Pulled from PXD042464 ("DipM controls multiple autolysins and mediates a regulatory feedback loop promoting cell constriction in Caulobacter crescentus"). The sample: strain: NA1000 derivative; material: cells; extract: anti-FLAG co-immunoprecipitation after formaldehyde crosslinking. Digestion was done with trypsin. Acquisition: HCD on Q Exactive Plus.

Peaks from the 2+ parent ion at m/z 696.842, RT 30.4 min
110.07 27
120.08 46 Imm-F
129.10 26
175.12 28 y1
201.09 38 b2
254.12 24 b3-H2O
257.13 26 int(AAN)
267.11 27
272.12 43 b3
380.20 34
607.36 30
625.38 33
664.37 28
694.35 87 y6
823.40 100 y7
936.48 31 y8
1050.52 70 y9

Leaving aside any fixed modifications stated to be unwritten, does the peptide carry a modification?
Modifications to report: none.

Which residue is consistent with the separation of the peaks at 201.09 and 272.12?
Between the peaks lies a gap of 71.03, matching alanine (A), for which the residue mass is 71.04.

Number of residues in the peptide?
A total of 13 residues.

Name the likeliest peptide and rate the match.
EAAANLEFETAAR
ID confidence: secure, 99%
Alternative assignments: none found

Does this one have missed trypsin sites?
None present.